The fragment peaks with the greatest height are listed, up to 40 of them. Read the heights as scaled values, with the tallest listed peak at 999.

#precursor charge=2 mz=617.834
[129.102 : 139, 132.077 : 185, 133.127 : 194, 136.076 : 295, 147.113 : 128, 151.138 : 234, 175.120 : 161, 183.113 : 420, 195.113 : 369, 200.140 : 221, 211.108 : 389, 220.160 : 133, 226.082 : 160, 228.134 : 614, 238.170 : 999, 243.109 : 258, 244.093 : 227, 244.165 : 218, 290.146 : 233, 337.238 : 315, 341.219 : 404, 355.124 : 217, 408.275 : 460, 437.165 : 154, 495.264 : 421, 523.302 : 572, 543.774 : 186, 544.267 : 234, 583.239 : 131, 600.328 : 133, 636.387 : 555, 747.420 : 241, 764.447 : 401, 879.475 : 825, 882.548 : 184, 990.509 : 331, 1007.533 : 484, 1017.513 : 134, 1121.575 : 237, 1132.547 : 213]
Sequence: LNQDQLDAVSK[+4.0251] (99%)
PTMs: a SILAC label on K11 | Share of listed intensity explained: 65% | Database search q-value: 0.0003 | Taxon: Homo sapiens | Neutral mass: 1233.653 Da | Order not shown by the fragments: none
Annotation: 238.170 -> y2 | 879.475 -> y8 | 228.134 -> b2 | 523.302 -> y5 | 636.387 -> y6 | 1007.533 -> y9 | 408.275 -> y4 | 495.264 -> y9-H2O++ | 764.447 -> y7 | 211.108 -> b2-NH3 | 990.509 -> y9-NH3 | 337.238 -> y3 | 243.109 -> internal-NQ | 747.420 -> y7-NH3 | 1121.575 -> y10 | 151.138 -> y1 | 244.093 -> internal-QD | 200.140 -> a2 | 133.127 -> y1-H2O | 220.160 -> y2-H2O

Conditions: Sample source (organism): Homo sapiens. Recorded for this sample: strain: HAP1; material: cells; dose: 5 µM; time: 4 hours; extract: diGly (ubiquitin remnant) peptide enrichment. Digestion protease: trypsin. Mass spectrometer: Q Exactive Plus. Fragmentation method: HCD.